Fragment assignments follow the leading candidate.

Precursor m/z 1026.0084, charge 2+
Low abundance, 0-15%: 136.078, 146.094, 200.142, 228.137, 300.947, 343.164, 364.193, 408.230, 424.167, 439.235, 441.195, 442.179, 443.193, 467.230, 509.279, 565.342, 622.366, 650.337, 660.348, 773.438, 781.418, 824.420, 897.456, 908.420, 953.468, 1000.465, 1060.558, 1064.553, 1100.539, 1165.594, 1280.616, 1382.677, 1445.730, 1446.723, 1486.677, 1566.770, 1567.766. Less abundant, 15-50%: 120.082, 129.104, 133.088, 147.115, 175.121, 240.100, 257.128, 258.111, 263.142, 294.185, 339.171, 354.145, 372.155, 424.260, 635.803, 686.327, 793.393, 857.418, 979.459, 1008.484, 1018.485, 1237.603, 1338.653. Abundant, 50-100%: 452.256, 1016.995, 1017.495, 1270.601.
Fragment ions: y1 +K 147.115 | y2 +F 294.185 | y3 +N 408.230 | y4 +T 509.279 | y5 +L 622.366 | y7 +SD 824.420 | y8 +E 953.468 | y9 +F 1100.539 | y10 +H 1237.603 | y11 +T 1338.653 | y13 +DI 1566.770 | y15²⁺ +NI 897.456 | b2 +EQ 258.111 | b3 +N 372.155 | y1-H2O 129.104 | b2-H2O 240.100 | b3-H2O 354.145 | b4-H2O 467.230 | prec-H2O²⁺ 1016.995 | prec-NH3²⁺ 1017.495 | internal-NID 343.164 | immonium F 120.082 | y13 M+1 1567.766
Best hit: EQNIDITHFESDLTNFK - probable
Modifications: none
Calculated mass: 2049.9643 Da
Precursor error: +18.5 ppm
Intensity explained: 40%
Bond coverage: 13 of 16
Measured neutral mass: 2050.002 Da

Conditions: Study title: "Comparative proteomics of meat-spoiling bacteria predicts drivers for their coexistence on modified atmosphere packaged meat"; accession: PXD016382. Sample details: material: bacterial cells; medium: meat simulation medium; time: exponential growth phase. Proteolytic enzyme: trypsin. Data were collected with HCD fragmentation on Q Exactive HF-X.